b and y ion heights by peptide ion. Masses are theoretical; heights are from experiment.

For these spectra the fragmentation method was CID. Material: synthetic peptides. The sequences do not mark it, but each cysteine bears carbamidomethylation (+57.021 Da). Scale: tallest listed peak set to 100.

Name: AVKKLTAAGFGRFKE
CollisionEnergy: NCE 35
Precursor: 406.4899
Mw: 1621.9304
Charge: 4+
peaks:
  - [138.581, 1, "y2(2+)"]
  - [143.106, 13, "b4(3+)"]
  - [148.060, 4, "y1"]
  - [150.108, 1, "b3(2+)"]
  - [171.113, 7, "b2"]
  - [212.116, 1, "y3(2+)"]
  - [214.155, 1, "b4(2+)"]
  - [214.483, 1, "b6(3+)"]
  - [238.162, 1, "b7(3+)"]
  - [261.810, 3, "y6(3+)"]
  - [261.841, 3, "b8(3+)"]
  - [270.697, 2, "b5(2+)"]
  - [276.155, 2, "y2"]
  - [280.817, 1, "y7(3+)"]
  - [280.848, 1, "b9(3+)"]
  - [290.166, 2, "y4(2+)"]
  - [299.208, 1, "b3"]
  - [304.496, 1, "y8(3+)"]
  - [318.677, 3, "y5(2+)"]
  - [321.221, 2, "b6(2+)"]
  - [328.175, 1, "y9(3+)"]
  - [329.871, 1, "b10(3+)"]
  - [356.739, 2, "b7(2+)"]
  - [361.858, 2, "y10(3+)"]
  - [392.211, 5, "y6(2+)"]
  - [392.258, 5, "b8(2+)"]
  - [399.552, 1, "y11(3+)"]
  - [400.912, 1, "b12(3+)"]
  - [420.722, 13, "y7(2+)"]
  - [420.769, 13, "b9(2+)"]
  - [423.224, 1, "y3"]
  - [427.303, 3, "b4"]
  - [442.251, 4, "y12(3+)"]
  - [449.935, 4, "b13(3+)"]
  - [456.240, 27, "y8(2+)"]
  - [484.949, 100, "y13(3+)"]
  - [491.759, 21, "y9(2+)"]
  - [492.633, 44, "b14(3+)"]
  - [494.303, 2, "b10(2+)"]
  - [517.972, 5, "y14(3+)"]
  - [540.387, 3, "b5"]
  - [542.283, 23, "y10(2+)"]
  - [579.325, 1, "y4"]
  - [598.825, 10, "y11(2+)"]
  - [600.864, 1, "b12(2+)"]
  - [636.346, 6, "y5"]
  - [641.434, 2, "b6"]
  - [662.872, 18, "y12(2+)"]
  - [674.398, 1, "b13(2+)"]
  - [712.472, 1, "b7"]
  - [726.920, 1, "y13(2+)"]
  - [738.446, 1, "b14(2+)"]
  - [783.415, 1, "y6"]
  - [783.509, 1, "b8"]
  - [840.436, 3, "y7"]
  - [840.530, 3, "b9"]
  - [911.473, 1, "y8"]
  - [982.510, 1, "y9"]
  - [1083.558, 1, "y10"]
  - [1196.642, 1, "y11"]

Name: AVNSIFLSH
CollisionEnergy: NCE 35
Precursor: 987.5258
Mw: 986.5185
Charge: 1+
peaks:
  - [285.156, 3, "b3"]
  - [356.193, 28, "y3"]
  - [372.188, 11, "b4"]
  - [485.272, 28, "b5"]
  - [503.261, 100, "y4"]
  - [616.345, 18, "y5"]
  - [632.340, 39, "b6"]
  - [703.377, 19, "y6"]
  - [745.424, 41, "b7"]
  - [817.420, 38, "y7"]
  - [832.456, 49, "b8"]
  - [916.489, 3, "y8"]

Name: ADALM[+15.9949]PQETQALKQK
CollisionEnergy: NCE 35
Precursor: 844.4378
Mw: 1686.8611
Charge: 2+
peaks:
  - [258.108, 3, "b3"]
  - [275.171, 2, "y2"]
  - [371.193, 3, "b4"]
  - [403.266, 5, "y3"]
  - [473.272, 3, "y8(2+)"]
  - [516.350, 3, "y4"]
  - [518.228, 12, "b5"]
  - [537.301, 1, "y9(2+)"]
  - [585.828, 9, "y10(2+)"]
  - [587.388, 5, "y5"]
  - [615.281, 1, "b6"]
  - [659.345, 13, "y11(2+)"]
  - [707.356, 1, "b13(2+)"]
  - [715.446, 7, "y6"]
  - [715.887, 7, "y12(2+)"]
  - [743.339, 2, "b7"]
  - [751.406, 48, "y13(2+)"]
  - [771.385, 4, "b14(2+)"]
  - [816.494, 15, "y7"]
  - [872.382, 2, "b8"]
  - [945.536, 5, "y8"]
  - [973.430, 1, "b9"]
  - [1073.595, 2, "y9"]
  - [1101.488, 2, "b10"]
  - [1170.648, 100, "y10"]
  - [1172.525, 5, "b11"]
  - [1285.609, 5, "b12"]
  - [1317.683, 7, "y11"]
  - [1413.704, 2, "b13"]
  - [1430.767, 1, "y12"]
  - [1501.804, 1, "y13"]
  - [1541.763, 2, "b14"]

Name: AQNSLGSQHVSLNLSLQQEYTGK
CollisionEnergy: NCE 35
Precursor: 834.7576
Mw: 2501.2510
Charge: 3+
peaks:
  - [299.148, 1, "y5(2+)"]
  - [305.182, 8, "y3"]
  - [314.146, 2, "b3"]
  - [363.177, 2, "y6(2+)"]
  - [401.178, 5, "b4"]
  - [427.206, 3, "y7(2+)"]
  - [462.220, 1, "b9(2+)"]
  - [468.245, 23, "y4"]
  - [483.748, 5, "y8(2+)"]
  - [514.262, 12, "b5"]
  - [527.264, 3, "y9(2+)"]
  - [555.270, 4, "b11(2+)"]
  - [571.283, 1, "b6"]
  - [583.806, 4, "y10(2+)"]
  - [597.288, 21, "y5"]
  - [611.812, 11, "b12(2+)"]
  - [640.828, 3, "y11(2+)"]
  - [668.834, 24, "b13(2+)"]
  - [697.370, 11, "y12(2+)"]
  - [725.346, 100, "y6"]
  - [725.376, 100, "b14(2+)"]
  - [740.886, 12, "y13(2+)"]
  - [768.892, 25, "b15(2+)"]
  - [786.374, 26, "b8"]
  - [790.420, 11, "y14(2+)"]
  - [825.434, 93, "b16(2+)"]
  - [853.405, 42, "y7"]
  - [889.463, 30, "b17(2+)"]
  - [922.979, 15, "y16(2+)"]
  - [923.433, 15, "b9"]
  - [953.492, 8, "b18(2+)"]
  - [966.489, 64, "y8"]
  - [966.495, 64, "y17(2+)"]
  - [995.005, 100, "y18(2+)"]
  - [1018.014, 24, "b19(2+)"]
  - [1022.501, 8, "b10"]
  - [1051.547, 58, "y19(2+)"]
  - [1053.521, 79, "y9"]
  - [1095.063, 19, "y20(2+)"]
  - [1109.533, 6, "b11"]
  - [1150.069, 19, "b21(2+)"]
  - [1152.085, 57, "y21(2+)"]
  - [1166.605, 17, "y10"]
  - [1178.580, 7, "b22(2+)"]
  - [1216.114, 1, "y22(2+)"]
  - [1222.617, 11, "b12"]
  - [1280.648, 26, "y11"]
  - [1336.660, 6, "b13"]
  - [1393.732, 4, "y12"]
  - [1449.745, 1, "b14"]
  - [1480.764, 5, "y13"]
  - [1536.776, 3, "b15"]
  - [1579.833, 1, "y14"]
  - [1649.861, 2, "b16"]

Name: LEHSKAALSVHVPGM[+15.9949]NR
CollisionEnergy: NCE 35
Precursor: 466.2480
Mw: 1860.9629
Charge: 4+
peaks:
  - [145.085, 1, "y2(2+)"]
  - [175.119, 1, "y1"]
  - [190.600, 1, "b3(2+)"]
  - [199.111, 1, "b5(3+)"]
  - [234.116, 1, "b4(2+)"]
  - [243.134, 5, "b2"]
  - [246.470, 1, "b7(3+)"]
  - [247.113, 1, "y4(2+)"]
  - [276.138, 1, "y7(3+)"]
  - [284.164, 1, "b8(3+)"]
  - [289.162, 1, "y2"]
  - [295.639, 89, "y5(2+)"]
  - [298.164, 2, "b5(2+)"]
  - [309.161, 1, "y8(3+)"]
  - [313.175, 1, "b9(3+)"]
  - [333.682, 2, "b6(2+)"]
  - [338.171, 1, "y9(3+)"]
  - [345.174, 12, "y6(2+)"]
  - [346.198, 2, "b10(3+)"]
  - [369.201, 3, "b7(2+)"]
  - [375.866, 1, "y10(3+)"]
  - [380.193, 3, "b3"]
  - [391.884, 36, "b11(3+)"]
  - [399.545, 1, "y11(3+)"]
  - [413.703, 5, "y7(2+)"]
  - [423.224, 3, "y12(3+)"]
  - [424.907, 50, "b12(3+)"]
  - [436.197, 2, "y3"]
  - [457.258, 16, "b13(3+)"]
  - [469.259, 1, "b9(2+)"]
  - [476.265, 1, "b14(3+)"]
  - [493.219, 5, "y4"]
  - [494.933, 5, "y14(3+)"]
  - [506.753, 12, "y9(2+)"]
  - [518.793, 3, "b10(2+)"]
  - [525.277, 1, "b15(3+)"]
  - [540.619, 47, "y15(3+)"]
  - [563.291, 10, "b16(3+)"]
  - [563.295, 10, "y10(2+)"]
  - [583.634, 6, "y16(3+)"]
  - [587.322, 62, "b11(2+)"]
  - [590.271, 100, "y5"]
  - [595.320, 4, "b5"]
  - [598.814, 6, "y11(2+)"]
  - [634.332, 16, "y12(2+)"]
  - [636.857, 58, "b12(2+)"]
  - [666.357, 1, "b6"]
  - [685.383, 1, "b13(2+)"]
  - [689.340, 4, "y6"]
  - [713.894, 1, "b14(2+)"]
  - [737.394, 1, "b7"]
  - [741.896, 1, "y14(2+)"]
  - [810.425, 1, "y15(2+)"]
  - [826.399, 1, "y7"]
  - [844.433, 1, "b16(2+)"]
  - [850.478, 1, "b8"]
  - [925.467, 1, "y8"]
  - [937.510, 1, "b9"]
  - [1012.499, 1, "y9"]
  - [1036.579, 1, "b10"]
  - [1173.637, 1, "b11"]
  - [1272.706, 1, "b12"]

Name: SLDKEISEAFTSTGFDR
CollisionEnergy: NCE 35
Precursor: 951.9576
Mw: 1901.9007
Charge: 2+
peaks:
  - [290.146, 1, "y2"]
  - [316.150, 2, "b3"]
  - [437.214, 3, "y3"]
  - [444.245, 5, "b4"]
  - [487.245, 1, "b9(2+)"]
  - [494.236, 10, "y4"]
  - [501.238, 1, "y9(2+)"]
  - [565.759, 2, "y10(2+)"]
  - [573.288, 22, "b5"]
  - [595.283, 11, "y5"]
  - [609.275, 2, "y11(2+)"]
  - [611.304, 2, "b11(2+)"]
  - [654.820, 3, "b12(2+)"]
  - [682.315, 40, "y6"]
  - [686.372, 27, "b6"]
  - [705.343, 1, "b13(2+)"]
  - [730.339, 3, "y13(2+)"]
  - [773.404, 13, "b7"]
  - [783.363, 32, "y7"]
  - [794.386, 28, "y14(2+)"]
  - [807.388, 8, "b15(2+)"]
  - [851.900, 19, "y15(2+)"]
  - [864.902, 3, "b16(2+)"]
  - [902.447, 20, "b8"]
  - [908.442, 11, "y16(2+)"]
  - [930.432, 75, "y8"]
  - [973.484, 10, "b9"]
  - [1001.469, 55, "y9"]
  - [1120.552, 16, "b10"]
  - [1130.511, 36, "y10"]
  - [1217.543, 100, "y11"]
  - [1221.600, 12, "b11"]
  - [1308.632, 19, "b12"]
  - [1330.627, 61, "y12"]
  - [1409.679, 4, "b13"]
  - [1459.670, 36, "y13"]
  - [1466.701, 3, "b14"]
  - [1587.765, 2, "y14"]
  - [1613.769, 4, "b15"]
  - [1702.792, 3, "y15"]
  - [1728.796, 11, "b16"]

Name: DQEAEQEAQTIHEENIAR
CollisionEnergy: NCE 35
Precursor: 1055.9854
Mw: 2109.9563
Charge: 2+
peaks:
  - [359.240, 1, "y3"]
  - [373.135, 2, "b3"]
  - [444.173, 3, "b4"]
  - [473.283, 10, "y4"]
  - [573.215, 5, "b5"]
  - [602.326, 13, "y5"]
  - [605.812, 1, "y10(2+)"]
  - [641.331, 1, "y11(2+)"]
  - [701.274, 3, "b6"]
  - [705.852, 1, "y12(2+)"]
  - [731.368, 27, "y6"]
  - [755.326, 2, "b13(2+)"]
  - [769.882, 4, "y13(2+)"]
  - [819.848, 1, "b14(2+)"]
  - [830.316, 11, "b7"]
  - [834.403, 5, "y14(2+)"]
  - [868.427, 100, "y7"]
  - [869.921, 40, "y15(2+)"]
  - [901.353, 7, "b8"]
  - [933.411, 1, "b16(2+)"]
  - [934.443, 10, "y16(2+)"]
  - [981.511, 33, "y8"]
  - [998.472, 23, "y17(2+)"]
  - [1029.412, 8, "b9"]
  - [1082.559, 43, "y9"]
  - [1130.460, 6, "b10"]
  - [1210.617, 23, "y10"]
  - [1243.544, 5, "b11"]
  - [1281.655, 38, "y11"]
  - [1380.603, 12, "b12"]
  - [1410.697, 12, "y12"]
  - [1509.645, 10, "b13"]
  - [1538.756, 11, "y13"]
  - [1638.688, 8, "b14"]
  - [1667.798, 4, "y14"]
  - [1738.835, 2, "y15"]
  - [1752.731, 3, "b15"]
  - [1865.815, 3, "b16"]
  - [1867.878, 1, "y16"]
  - [1936.852, 3, "b17"]

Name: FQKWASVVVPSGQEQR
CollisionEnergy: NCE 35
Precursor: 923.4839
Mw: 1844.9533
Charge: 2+
peaks:
  - [276.134, 1, "b2"]
  - [303.178, 1, "y2"]
  - [404.229, 2, "b3"]
  - [432.220, 1, "y3"]
  - [500.265, 1, "y9(2+)"]
  - [523.295, 1, "b9(2+)"]
  - [560.279, 1, "y4"]
  - [590.309, 8, "b4"]
  - [593.315, 1, "y11(2+)"]
  - [615.338, 1, "b11(2+)"]
  - [617.300, 3, "y5"]
  - [661.346, 6, "b5"]
  - [704.332, 2, "y6"]
  - [707.878, 1, "b13(2+)"]
  - [748.378, 3, "b6"]
  - [772.399, 1, "b14(2+)"]
  - [785.920, 17, "y14(2+)"]
  - [801.385, 100, "y7"]
  - [836.428, 1, "b15(2+)"]
  - [847.446, 14, "b7"]
  - [849.950, 2, "y15(2+)"]
  - [900.453, 37, "y8"]
  - [946.515, 12, "b8"]
  - [999.522, 37, "y9"]
  - [1045.583, 40, "b9"]
  - [1098.590, 9, "y10"]
  - [1142.636, 1, "b10"]
  - [1185.622, 17, "y11"]
  - [1229.668, 1, "b11"]
  - [1256.659, 18, "y12"]
  - [1286.689, 1, "b12"]
  - [1414.748, 1, "b13"]
  - [1442.739, 12, "y13"]
  - [1543.790, 2, "b14"]
  - [1570.834, 2, "y14"]
  - [1671.849, 2, "b15"]

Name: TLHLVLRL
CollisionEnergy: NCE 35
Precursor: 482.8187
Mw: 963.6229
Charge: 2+
peaks:
  - [250.681, 1, "y4(2+)"]
  - [282.679, 1, "b5(2+)"]
  - [307.223, 1, "y5(2+)"]
  - [339.221, 1, "b6(2+)"]
  - [375.753, 53, "y6(2+)"]
  - [401.287, 23, "y3"]
  - [417.271, 54, "b7(2+)"]
  - [432.295, 10, "y7(2+)"]
  - [465.282, 17, "b4"]
  - [500.355, 77, "y4"]
  - [564.350, 10, "b5"]
  - [613.440, 100, "y5"]
  - [677.434, 4, "b6"]
  - [750.498, 37, "y6"]
  - [833.536, 1, "b7"]
  - [863.583, 1, "y7"]

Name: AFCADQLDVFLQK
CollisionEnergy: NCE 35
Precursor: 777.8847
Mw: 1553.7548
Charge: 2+
peaks:
  - [219.113, 1, "b2"]
  - [275.171, 7, "y2"]
  - [375.213, 1, "y6(2+)"]
  - [379.143, 17, "b3"]
  - [388.255, 21, "y3"]
  - [431.755, 1, "y7(2+)"]
  - [450.181, 6, "b4"]
  - [535.324, 91, "y4"]
  - [553.298, 1, "y9(2+)"]
  - [565.208, 12, "b5"]
  - [634.392, 20, "y5"]
  - [668.832, 100, "y11(2+)"]
  - [693.266, 14, "b6"]
  - [742.366, 5, "y12(2+)"]
  - [749.419, 57, "y6"]
  - [806.350, 24, "b7"]
  - [862.503, 35, "y7"]
  - [921.377, 15, "b8"]
  - [990.562, 22, "y8"]
  - [1020.445, 58, "b9"]
  - [1105.589, 44, "y9"]
  - [1167.514, 26, "b10"]
  - [1176.626, 41, "y10"]
  - [1280.598, 17, "b11"]
  - [1336.657, 11, "y11"]
  - [1408.657, 17, "b12"]

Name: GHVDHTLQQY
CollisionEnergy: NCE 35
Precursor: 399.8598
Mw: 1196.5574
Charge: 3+
peaks:
  - [147.582, 1, "b3(2+)"]
  - [182.081, 17, "y1"]
  - [195.088, 1, "b2"]
  - [205.095, 1, "b4(2+)"]
  - [273.625, 1, "b5(2+)"]
  - [294.156, 1, "b3"]
  - [310.140, 2, "y2"]
  - [324.148, 1, "b6(2+)"]
  - [380.690, 3, "b7(2+)"]
  - [395.198, 1, "y6(2+)"]
  - [409.183, 1, "b4"]
  - [438.198, 1, "y3"]
  - [444.720, 24, "b8(2+)"]
  - [502.246, 1, "y8(2+)"]
  - [508.749, 100, "b9(2+)"]
  - [546.242, 1, "b5"]
  - [551.282, 1, "y4"]
  - [647.290, 1, "b6"]
  - [652.330, 1, "y5"]
  - [760.374, 1, "b7"]
  - [789.389, 1, "y6"]
  - [888.432, 1, "b8"]

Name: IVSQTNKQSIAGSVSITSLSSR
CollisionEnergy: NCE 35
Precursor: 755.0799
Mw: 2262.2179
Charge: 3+
peaks:
  - [262.151, 20, "y2"]
  - [275.153, 13, "y5(2+)"]
  - [300.192, 3, "b3"]
  - [325.677, 1, "y6(2+)"]
  - [349.183, 33, "y3"]
  - [382.219, 1, "y7(2+)"]
  - [386.222, 6, "b7(2+)"]
  - [428.250, 12, "b4"]
  - [450.251, 4, "b8(2+)"]
  - [462.267, 36, "y4"]
  - [475.269, 8, "y9(2+)"]
  - [529.298, 9, "b5"]
  - [547.296, 4, "y11(2+)"]
  - [549.299, 57, "y5"]
  - [550.309, 20, "b10(2+)"]
  - [582.815, 8, "y12(2+)"]
  - [585.828, 17, "b11(2+)"]
  - [614.338, 13, "b12(2+)"]
  - [639.357, 7, "y13(2+)"]
  - [643.341, 14, "b6"]
  - [650.347, 85, "y6"]
  - [657.854, 25, "b13(2+)"]
  - [707.388, 16, "b14(2+)"]
  - [763.431, 41, "y7"]
  - [771.436, 4, "b7"]
  - [807.446, 15, "b16(2+)"]
  - [850.463, 100, "y8"]
  - [857.970, 70, "b17(2+)"]
  - [867.971, 4, "y17(2+)"]
  - [899.495, 8, "b8"]
  - [901.486, 19, "b18(2+)"]
  - [949.531, 92, "y9"]
  - [958.028, 44, "b19(2+)"]
  - [982.524, 4, "y19(2+)"]
  - [986.527, 8, "b9"]
  - [1001.544, 69, "b20(2+)"]
  - [1026.040, 6, "y20(2+)"]
  - [1036.563, 8, "y10"]
  - [1075.574, 8, "y21(2+)"]
  - [1093.585, 20, "y11"]
  - [1099.611, 14, "b10"]
  - [1164.622, 5, "y12"]
  - [1170.648, 5, "b11"]
  - [1227.669, 2, "b12"]
  - [1277.706, 1, "y13"]
  - [1314.701, 1, "b13"]
  - [1364.738, 1, "y14"]
  - [1413.770, 1, "b14"]

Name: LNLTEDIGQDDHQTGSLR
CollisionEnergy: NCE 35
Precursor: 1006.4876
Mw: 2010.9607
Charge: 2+
peaks:
  - [288.203, 1, "y2"]
  - [341.218, 2, "b3"]
  - [375.235, 2, "y3"]
  - [432.257, 8, "y4"]
  - [442.266, 4, "b4"]
  - [514.741, 1, "y9(2+)"]
  - [533.304, 19, "y5"]
  - [571.309, 2, "b5"]
  - [578.771, 1, "y10(2+)"]
  - [607.281, 4, "y11(2+)"]
  - [661.363, 19, "y6"]
  - [663.823, 14, "y12(2+)"]
  - [676.310, 1, "b12(2+)"]
  - [686.336, 15, "b6"]
  - [721.337, 10, "y13(2+)"]
  - [740.339, 1, "b13(2+)"]
  - [785.858, 8, "y14(2+)"]
  - [790.863, 1, "b14(2+)"]
  - [798.422, 64, "y7"]
  - [799.420, 20, "b7"]
  - [819.374, 1, "b15(2+)"]
  - [836.382, 18, "y15(2+)"]
  - [856.441, 4, "b8"]
  - [862.890, 1, "b16(2+)"]
  - [892.924, 24, "y16(2+)"]
  - [913.449, 39, "y8"]
  - [949.946, 7, "y17(2+)"]
  - [984.500, 15, "b9"]
  - [1028.476, 25, "y9"]
  - [1099.527, 6, "b10"]
  - [1156.534, 13, "y10"]
  - [1213.556, 100, "y11"]
  - [1214.554, 43, "b11"]
  - [1326.640, 53, "y12"]
  - [1351.612, 15, "b12"]
  - [1441.667, 21, "y13"]
  - [1479.671, 15, "b13"]
  - [1570.709, 11, "y14"]
  - [1580.719, 6, "b14"]
  - [1637.740, 1, "b15"]
  - [1671.757, 6, "y15"]
  - [1724.772, 1, "b16"]
  - [1784.841, 1, "y16"]
  - [1837.856, 4, "b17"]

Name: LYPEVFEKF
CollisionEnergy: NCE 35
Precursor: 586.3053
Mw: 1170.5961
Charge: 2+
peaks:
  - [166.086, 1, "y1"]
  - [277.155, 23, "b2"]
  - [294.181, 2, "y2"]
  - [374.207, 1, "b3"]
  - [423.224, 1, "y3"]
  - [448.232, 100, "y7(2+)"]
  - [503.250, 3, "b4"]
  - [503.766, 3, "b8(2+)"]
  - [529.763, 2, "y8(2+)"]
  - [570.292, 2, "y4"]
  - [602.318, 4, "b5"]
  - [669.361, 2, "y5"]
  - [749.387, 2, "b6"]
  - [798.403, 1, "y6"]
  - [878.429, 6, "b7"]
  - [895.456, 91, "y7"]
  - [1006.524, 9, "b8"]
  - [1058.519, 1, "y8"]